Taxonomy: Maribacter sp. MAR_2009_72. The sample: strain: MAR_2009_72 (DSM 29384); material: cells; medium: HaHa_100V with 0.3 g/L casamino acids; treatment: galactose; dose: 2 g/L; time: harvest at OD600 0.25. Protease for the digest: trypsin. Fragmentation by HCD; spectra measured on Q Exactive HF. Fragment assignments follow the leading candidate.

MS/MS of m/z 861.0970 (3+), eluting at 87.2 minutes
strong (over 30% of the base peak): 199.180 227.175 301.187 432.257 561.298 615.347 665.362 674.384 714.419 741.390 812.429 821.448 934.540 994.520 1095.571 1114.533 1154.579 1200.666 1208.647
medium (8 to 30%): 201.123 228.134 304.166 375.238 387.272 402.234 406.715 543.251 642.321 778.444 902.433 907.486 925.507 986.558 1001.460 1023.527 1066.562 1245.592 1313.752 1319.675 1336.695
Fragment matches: 387.27 = y3+ +VLR; 665.36 = y5+ +YD; 778.44 = y6+ +I; 907.49 = y7+ +E; 994.52 = y8+ +S; 1095.57 = y9+ +T; 1208.65 = y10+ +L; 1336.70 = y11+ +Q; 1001.46 = b9+; 1114.53 = b10+ +L; 1245.59 = b11+ +M; 902.43 = b16++; 1319.68 = y11-NH3+
Possible sequences:
1. MVHNGIEYGLMQLTSEIYDVLR | 90%
Formula: C114H181N29O35S2
Share of listed intensity explained: 31%
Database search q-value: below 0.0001
Measured neutral mass: 2580.269 Da
Stretches of unproven order: M1-G9, Y18-D19, V20-R22